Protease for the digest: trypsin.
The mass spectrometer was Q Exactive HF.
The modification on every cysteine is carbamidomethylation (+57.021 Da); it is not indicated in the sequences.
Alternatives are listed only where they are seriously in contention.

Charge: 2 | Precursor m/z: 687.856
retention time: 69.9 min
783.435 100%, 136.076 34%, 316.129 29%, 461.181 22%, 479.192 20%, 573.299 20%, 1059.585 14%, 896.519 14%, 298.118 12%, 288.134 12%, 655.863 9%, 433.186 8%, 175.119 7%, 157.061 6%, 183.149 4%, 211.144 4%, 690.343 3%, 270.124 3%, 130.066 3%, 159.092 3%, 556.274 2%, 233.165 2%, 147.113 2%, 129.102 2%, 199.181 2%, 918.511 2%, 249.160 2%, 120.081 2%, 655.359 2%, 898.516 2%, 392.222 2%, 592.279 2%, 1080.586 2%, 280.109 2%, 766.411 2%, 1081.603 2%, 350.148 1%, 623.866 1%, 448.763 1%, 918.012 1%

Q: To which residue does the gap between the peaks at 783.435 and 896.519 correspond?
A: The two peaks differ by 113.084; this matches leucine or isoleucine (L/I), residue mass 113.084.

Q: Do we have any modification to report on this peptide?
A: No modifications to list.

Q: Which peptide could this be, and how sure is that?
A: EWYLPIPVSDR
Match confidence: near certain

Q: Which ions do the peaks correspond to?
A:
| m/z | ion |
|---|---|
| 783.44 | y(7) |
| 136.08 | imm Y |
| 316.13 | b(2) |
| 461.18 | b(3)-H2O |
| 479.19 | b(3) |
| 573.30 | y(5) |
| 1059.59 | y(9) |
| 896.52 | y(8) |
| 298.12 | b(2)-H2O |
| 288.13 | a(2) |
| 175.12 | y(1) |
| 183.15 | internal-LP-CO |
| 211.14 | internal-LP |
| 159.09 | imm W |
| 556.27 | y(5)-NH3 |
| 392.22 | y(7)(2+) |
| 592.28 | b(4) |
| 766.41 | y(7)-NH3 |
| 350.15 | internal-WY |
| 448.76 | y(8)(2+) |